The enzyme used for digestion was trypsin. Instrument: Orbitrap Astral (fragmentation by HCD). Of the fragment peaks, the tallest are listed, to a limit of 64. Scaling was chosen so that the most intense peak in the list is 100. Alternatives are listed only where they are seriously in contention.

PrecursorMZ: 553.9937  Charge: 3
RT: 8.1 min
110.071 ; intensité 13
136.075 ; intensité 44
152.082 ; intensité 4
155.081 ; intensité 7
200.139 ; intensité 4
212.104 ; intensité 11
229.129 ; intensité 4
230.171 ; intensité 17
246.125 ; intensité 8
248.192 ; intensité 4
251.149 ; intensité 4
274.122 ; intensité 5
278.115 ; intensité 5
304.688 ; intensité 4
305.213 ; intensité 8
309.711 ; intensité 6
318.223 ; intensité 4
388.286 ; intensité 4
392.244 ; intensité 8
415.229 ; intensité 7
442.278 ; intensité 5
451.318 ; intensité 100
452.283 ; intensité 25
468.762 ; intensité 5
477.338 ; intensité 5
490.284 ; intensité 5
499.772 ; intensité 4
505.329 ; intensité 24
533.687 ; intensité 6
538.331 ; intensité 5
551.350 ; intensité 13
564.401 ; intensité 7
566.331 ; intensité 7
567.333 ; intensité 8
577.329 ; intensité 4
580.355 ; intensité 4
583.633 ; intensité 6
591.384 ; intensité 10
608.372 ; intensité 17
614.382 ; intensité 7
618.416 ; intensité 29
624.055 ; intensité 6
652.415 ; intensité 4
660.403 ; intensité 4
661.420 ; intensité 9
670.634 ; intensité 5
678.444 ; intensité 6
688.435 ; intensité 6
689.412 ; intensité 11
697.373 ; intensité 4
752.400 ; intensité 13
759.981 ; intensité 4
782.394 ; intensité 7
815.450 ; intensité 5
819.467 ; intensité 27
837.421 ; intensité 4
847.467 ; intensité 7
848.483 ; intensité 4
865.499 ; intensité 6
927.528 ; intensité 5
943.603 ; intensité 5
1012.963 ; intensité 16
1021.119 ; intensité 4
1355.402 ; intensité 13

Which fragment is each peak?
451.32	y1
136.08	immonium Y
819.47	b6
452.28	b1
608.37	b3
551.35	b2
212.10	internal-GPG
661.42	y3-NH3
305.21	tag ion
564.40	y2
678.44	y3
278.12	internal-GGY

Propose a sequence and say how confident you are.
[+304.2071]-FVGPGGYNLK[+304.2071] [99%]

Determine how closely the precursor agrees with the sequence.
theoretical_mz=553.9953; error=-2.9 ppm.